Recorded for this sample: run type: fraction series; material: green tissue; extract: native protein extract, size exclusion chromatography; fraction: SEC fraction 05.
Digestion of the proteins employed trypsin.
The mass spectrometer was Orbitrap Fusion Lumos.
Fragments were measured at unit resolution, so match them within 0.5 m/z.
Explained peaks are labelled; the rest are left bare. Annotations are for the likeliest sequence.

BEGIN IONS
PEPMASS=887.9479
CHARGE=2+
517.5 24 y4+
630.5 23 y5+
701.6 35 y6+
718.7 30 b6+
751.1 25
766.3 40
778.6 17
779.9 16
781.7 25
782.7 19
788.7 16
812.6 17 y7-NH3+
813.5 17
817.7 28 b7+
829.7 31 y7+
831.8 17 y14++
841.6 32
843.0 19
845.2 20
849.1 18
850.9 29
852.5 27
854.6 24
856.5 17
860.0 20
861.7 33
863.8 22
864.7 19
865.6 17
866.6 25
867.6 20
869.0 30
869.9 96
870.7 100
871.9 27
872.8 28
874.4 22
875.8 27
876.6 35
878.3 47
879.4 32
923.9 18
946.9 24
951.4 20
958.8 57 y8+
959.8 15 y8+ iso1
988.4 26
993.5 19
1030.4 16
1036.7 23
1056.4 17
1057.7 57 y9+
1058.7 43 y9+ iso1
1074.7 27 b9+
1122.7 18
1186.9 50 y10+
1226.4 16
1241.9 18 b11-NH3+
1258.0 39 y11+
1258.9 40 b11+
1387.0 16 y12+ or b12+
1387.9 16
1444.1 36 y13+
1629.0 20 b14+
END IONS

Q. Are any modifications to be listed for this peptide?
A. Yes, as follows: dioxidation on W2.

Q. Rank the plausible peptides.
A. LW[+31.9898]GEAEVEQAIQELK
Est. probability: 90%

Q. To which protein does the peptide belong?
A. Uncharacterized protein GLT1-2 (GLT1-2, D8QQI7), residues 285 to 299.